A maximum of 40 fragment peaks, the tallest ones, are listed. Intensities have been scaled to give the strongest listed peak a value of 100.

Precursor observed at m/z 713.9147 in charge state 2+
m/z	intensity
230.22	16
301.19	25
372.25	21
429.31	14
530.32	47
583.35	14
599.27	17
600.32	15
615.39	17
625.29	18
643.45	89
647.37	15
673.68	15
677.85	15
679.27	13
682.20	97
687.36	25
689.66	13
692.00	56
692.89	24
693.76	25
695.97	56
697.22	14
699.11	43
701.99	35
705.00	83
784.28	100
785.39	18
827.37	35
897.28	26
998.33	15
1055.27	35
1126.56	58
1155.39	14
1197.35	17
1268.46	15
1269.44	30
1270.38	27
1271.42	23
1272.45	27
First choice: (tmt)-AAGTLPSPQSLR [almost certain]
Modified residues: a TMT 6/10/11-plex tag on the N-terminus | Elemental formula: C59[13C]4H108N17[15N]O19 | Explained intensity: 51% | Bonds covered: 7 of 11 | Taxon: Homo sapiens | Precursor neutral mass: 1425.815 Da | Residues the ladder does not order: P8-R12
Annotated peaks:
230.22	16	?
301.19	25	b1
372.25	21	b2
429.31	14	b3
530.32	47	b4
583.35	14	y5-17
599.27	17	?
600.32	15	?
615.39	17	a5
625.29	18	b5-18
643.45	89	b5
647.37	15	?
673.68	15	?
677.85	15	?
679.27	13	?
682.20	97	?
687.36	25	y6
689.66	13	?
692.00	56	?
692.89	24	?
693.76	25	?
695.97	56	?
697.22	14	?
699.11	43	?
701.99	35	?
705.00	83	p-18^2
784.28	100	y7
785.39	18	y7 isotope
827.37	35	b7
897.28	26	y8
998.33	15	y9
1055.27	35	y10
1126.56	58	y11
1155.39	14	?
1197.35	17	?
1268.46	15	?
1269.44	30	?
1270.38	27	?
1271.42	23	?
1272.45	27	?

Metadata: The sample under study is from Homo sapiens. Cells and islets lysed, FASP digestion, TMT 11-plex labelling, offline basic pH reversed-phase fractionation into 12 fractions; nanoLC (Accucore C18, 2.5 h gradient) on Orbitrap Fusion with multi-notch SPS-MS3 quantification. Conditions of this sample: run type: fraction series; material: hiPSC-derived pancreatic endocrine cells and adult pancreatic islets (mixed in TMT pool); extract: basic pH reversed-phase peptide fraction. Digestion: trypsin. Instrument: Orbitrap Fusion (fragmentation by CID). Fragment masses are of low resolution, good to about 0.5 m/z.